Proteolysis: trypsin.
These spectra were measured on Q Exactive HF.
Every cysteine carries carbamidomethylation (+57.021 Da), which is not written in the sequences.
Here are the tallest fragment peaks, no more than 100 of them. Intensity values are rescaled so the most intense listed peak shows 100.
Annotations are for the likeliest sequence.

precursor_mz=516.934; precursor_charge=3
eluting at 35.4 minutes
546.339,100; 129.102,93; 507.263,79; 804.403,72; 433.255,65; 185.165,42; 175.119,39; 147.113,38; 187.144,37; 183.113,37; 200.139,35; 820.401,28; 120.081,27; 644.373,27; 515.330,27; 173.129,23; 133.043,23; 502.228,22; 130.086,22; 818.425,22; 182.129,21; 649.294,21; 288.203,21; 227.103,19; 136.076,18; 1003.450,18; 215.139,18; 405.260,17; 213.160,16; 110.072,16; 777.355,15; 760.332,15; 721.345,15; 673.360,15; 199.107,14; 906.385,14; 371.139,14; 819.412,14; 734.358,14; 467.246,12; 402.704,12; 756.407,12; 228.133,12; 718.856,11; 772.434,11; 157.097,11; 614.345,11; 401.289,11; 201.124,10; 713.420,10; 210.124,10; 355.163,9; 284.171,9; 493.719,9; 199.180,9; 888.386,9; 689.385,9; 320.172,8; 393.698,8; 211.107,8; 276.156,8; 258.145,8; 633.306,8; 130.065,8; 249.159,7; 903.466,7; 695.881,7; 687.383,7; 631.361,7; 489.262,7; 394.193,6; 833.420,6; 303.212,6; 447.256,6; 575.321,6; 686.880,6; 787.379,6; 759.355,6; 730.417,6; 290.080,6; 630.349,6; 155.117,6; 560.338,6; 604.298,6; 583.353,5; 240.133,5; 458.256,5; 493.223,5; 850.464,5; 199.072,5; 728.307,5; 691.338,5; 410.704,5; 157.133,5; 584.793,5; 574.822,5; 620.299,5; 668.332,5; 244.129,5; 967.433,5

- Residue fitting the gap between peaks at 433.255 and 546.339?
  The interval measures 113.084 and matches leucine or isoleucine (L/I), residue mass 113.084.

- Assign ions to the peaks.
  y1	147.113
y2	276.156
y4	489.262
y5	649.294
y6	777.355
y8	1003.450
y8^2+	502.228
b2	320.172
b3	433.255
b4	546.339
b6	772.434
y1-H2O	129.102
y1-NH3	130.086
y2-H2O	258.145
y6-NH3	760.332
y7-H2O	888.386
y8-H2O^2+	493.223
y8-NH3^2+	493.719
a3	405.260
int PEQ	355.163
int PEQCNV	728.307
imm(C(cam))	133.043
imm(Y)	136.076

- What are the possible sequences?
  RYLIPEQCNVEK
ID confidence: very high, 99%

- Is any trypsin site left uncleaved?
  1 (after R1).

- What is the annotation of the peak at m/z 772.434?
  Identity of m/z 772.434: b6 - the first 6 residues (RYLIPE), charge 1+.

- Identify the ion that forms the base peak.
  That peak, m/z 546.339, is b4: the first 4 residues (RYLI), charge 1+.

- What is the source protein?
  SHSP domain-containing protein (100118132, A0A7M7G6A0), residues 142 to 153.